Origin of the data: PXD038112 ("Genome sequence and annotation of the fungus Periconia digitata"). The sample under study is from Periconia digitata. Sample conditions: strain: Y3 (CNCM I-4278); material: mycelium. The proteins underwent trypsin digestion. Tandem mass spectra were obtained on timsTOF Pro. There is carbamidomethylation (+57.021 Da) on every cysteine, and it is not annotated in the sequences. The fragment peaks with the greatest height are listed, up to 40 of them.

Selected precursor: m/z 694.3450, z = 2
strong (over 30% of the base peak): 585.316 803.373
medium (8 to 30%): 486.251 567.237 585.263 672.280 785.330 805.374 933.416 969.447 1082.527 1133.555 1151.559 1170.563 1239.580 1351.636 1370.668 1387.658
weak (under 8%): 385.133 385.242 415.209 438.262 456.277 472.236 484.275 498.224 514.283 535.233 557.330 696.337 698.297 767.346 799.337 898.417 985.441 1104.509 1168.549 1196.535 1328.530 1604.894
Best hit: IAVTAEPGDDLSSL (prob. 90%)
Formula: C59H98N14O24
Precursor error: -8.9 ppm
Intensity explained: 49%
Bonds covered: 6 of 13
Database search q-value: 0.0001
From protein: Uncharacterized protein (PDIGIT_LOCUS9159, A0A9W4UI10)
Residues: 109-122
Protein's organism: Periconia digitata
Termini: one end was not made by the enzyme
What each peak is: 385.133 -> PGDD internal, 385.242 -> b4, 438.262 -> b5-H2O, 456.277 -> b5, 585.316 -> b6, 803.373 -> y8, 969.447 -> b10, 985.441 -> y10-H2O, 1082.527 -> b11, 1104.509 -> y11, 1151.559 -> b12-H2O